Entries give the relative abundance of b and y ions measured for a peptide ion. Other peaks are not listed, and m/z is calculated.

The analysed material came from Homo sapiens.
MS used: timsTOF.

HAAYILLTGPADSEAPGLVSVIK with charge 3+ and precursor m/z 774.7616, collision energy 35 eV
209.103 <38> b_2, 446.297 <22> y_4, 545.366 <22> y_5, 556.288 <12> b_5, 669.372 <42> b_6,
691.880 <38> y_14^2+, 715.471 <40> y_7, 720.391 <29> y_15^2+, 782.456 <20> b_7, 812.524 <100> y_8,
827.457 <26> y_17^2+, 883.561 <40> y_9, 940.525 <57> b_9, 940.541 <18> y_19^2+, 1012.604 <25> y_10,
1223.642 <23> b_12, 1439.717 <25> b_14

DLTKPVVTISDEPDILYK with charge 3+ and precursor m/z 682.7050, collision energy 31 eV
310.176 <34> y_2, 377.229 <71> b_7^2+, 423.260 <47> y_3, 427.753 <51> b_8^2+, 439.237 <33> y_7^2+,
484.295 <56> b_9^2+, 527.811 <52> b_10^2+, 536.344 <24> y_4, 596.808 <37> y_10^2+, 651.371 <69> y_5,
654.382 <45> b_6, 748.424 <100> y_6, 753.451 <91> b_7, 854.498 <62> b_8, 877.467 <14> y_7,
967.582 <27> b_9, 992.494 <51> y_8, 1079.526 <60> y_9

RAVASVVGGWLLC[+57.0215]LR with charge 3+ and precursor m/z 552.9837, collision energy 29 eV
327.214 <58> b_3, 398.251 <36> b_4, 448.234 <55> y_3, 485.283 <73> b_5, 492.275 <83> b_10^2+,
561.318 <66> y_4, 584.352 <15> b_6, 674.402 <59> y_5, 683.420 <100> b_7, 740.441 <40> b_8,
797.463 <39> b_9, 860.481 <37> y_6, 917.503 <41> y_7, 974.524 <34> y_8, 983.542 <16> b_10

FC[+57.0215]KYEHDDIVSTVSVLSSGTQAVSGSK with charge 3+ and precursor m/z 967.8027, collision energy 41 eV
234.145 <74> y_2, 291.166 <67> y_3, 378.198 <78> y_4, 477.267 <43> y_5, 548.304 <30> y_6,
561.293 <77> y_12^2+, 610.828 <33> y_13^2+, 654.290 <35> b_10^2+, 676.362 <35> y_7, 728.307 <59> b_5,
777.410 <37> y_8, 797.864 <67> b_13^2+, 834.432 <30> y_9, 841.380 <24> b_14^2+, 890.914 <33> b_15^2+,
921.464 <46> y_10, 947.456 <100> b_16^2+, 990.972 <48> b_17^2+, 1008.496 <78> y_11, 1062.999 <42> b_19^2+,
1087.550 <27> y_22^2+, 1121.580 <35> y_12, 1208.504 <29> b_9, 1262.605 <33> b_23^2+, 1307.680 <13> y_14,
1406.749 <28> y_15

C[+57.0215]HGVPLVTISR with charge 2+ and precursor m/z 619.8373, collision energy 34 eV
298.097 <87> b_2, 355.118 <70> b_3, 375.235 <24> y_3, 454.187 <52> b_4, 476.283 <12> y_4,
551.240 <9> b_5, 575.351 <13> y_5, 664.324 <12> b_6, 688.435 <16> y_6, 763.392 <15> b_7,
785.488 <100> y_7, 864.440 <24> b_8, 884.556 <30> y_8, 941.578 <65> y_9, 1078.637 <17> y_10

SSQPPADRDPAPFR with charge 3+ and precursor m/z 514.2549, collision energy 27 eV
419.240 <41> y_3, 429.733 <19> y_7^2+, 490.277 <20> y_4, 522.765 <15> y_9^2+, 568.273 <5> b_6,
571.291 <54> y_10^2+, 587.330 <26> y_5, 619.817 <100> y_11^2+, 683.847 <10> y_12^2+

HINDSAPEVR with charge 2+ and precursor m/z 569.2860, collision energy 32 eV
251.150 <13> b_2, 274.187 <18> y_2, 365.193 <9> b_3, 403.230 <15> y_3, 480.220 <8> b_4,
500.283 <12> y_4, 567.252 <7> b_5, 571.320 <7> y_5, 638.289 <14> b_6, 658.352 <31> y_6,
773.379 <18> y_7, 864.385 <14> b_8, 887.422 <100> y_8, 1000.506 <26> y_9

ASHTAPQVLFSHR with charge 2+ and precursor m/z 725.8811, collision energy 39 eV
296.135 <83> b_3, 397.183 <55> b_4, 468.220 <36> b_5, 546.278 <19> y_4, 659.362 <23> y_5,
693.331 <39> b_7, 758.431 <4> y_6, 792.400 <19> b_8, 886.489 <19> y_7, 905.484 <27> b_9,
983.542 <100> y_8, 1054.579 <23> y_9, 1139.584 <11> b_11, 1155.627 <34> y_10

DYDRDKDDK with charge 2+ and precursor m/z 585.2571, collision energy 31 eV
262.140 <43> y_2, 377.167 <58> y_3, 394.124 <100> b_3, 550.226 <45> b_4, 620.289 <60> y_5,
665.253 <94> b_5, 793.348 <11> b_6, 891.417 <46> y_7, 908.374 <62> b_7, 1023.401 <48> b_8

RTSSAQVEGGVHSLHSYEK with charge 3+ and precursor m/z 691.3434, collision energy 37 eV
276.155 <41> y_2, 432.217 <24> y_7^2+, 439.219 <38> y_3, 458.728 <38> b_9^2+, 487.239 <32> b_10^2+,
500.746 <31> y_8^2+, 503.257 <100> b_5, 526.251 <85> y_4, 550.280 <33> y_9^2+, 578.791 <21> y_10^2+,
605.302 <34> b_12^2+, 607.302 <33> y_11^2+, 631.316 <44> b_6, 648.818 <44> b_13^2+, 663.310 <46> y_5,
671.823 <4> y_12^2+, 705.360 <29> b_14^2+, 730.384 <72> b_7, 776.394 <30> y_6, 817.406 <75> b_16^2+,
859.427 <35> b_8, 863.426 <31> y_7, 864.421 <23> y_16^2+, 898.937 <30> b_17^2+, 963.459 <59> b_18^2+,
973.470 <37> b_10, 1000.485 <9> y_8, 1072.538 <13> b_11, 1156.575 <23> y_10, 1209.597 <18> b_12,
1213.596 <27> y_11, 1342.639 <23> y_12

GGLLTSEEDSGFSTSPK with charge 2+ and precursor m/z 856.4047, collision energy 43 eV
432.245 <47> y_4, 442.266 <33> b_5, 519.277 <44> y_5, 666.346 <27> y_6, 723.367 <39> y_7,
787.383 <100> b_8, 810.399 <36> y_8, 925.426 <51> y_9, 1054.469 <38> y_10, 1183.511 <32> y_11,
1270.543 <24> y_12, 1280.564 <6> b_13, 1371.591 <55> y_13

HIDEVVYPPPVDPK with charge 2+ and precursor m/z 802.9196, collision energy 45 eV
244.166 <80> y_2, 251.150 <60> b_2, 359.193 <57> y_3, 366.177 <36> b_3, 495.220 <43> b_4,
555.314 <59> y_5, 594.288 <59> b_5, 652.366 <58> y_6, 693.357 <100> b_6, 749.419 <78> y_7,
856.420 <79> b_7, 912.483 <43> y_8, 953.473 <59> b_8, 1011.551 <56> y_9, 1110.619 <16> y_10,
1239.662 <61> y_11, 1246.647 <47> b_11, 1354.689 <40> y_12, 1361.674 <8> b_12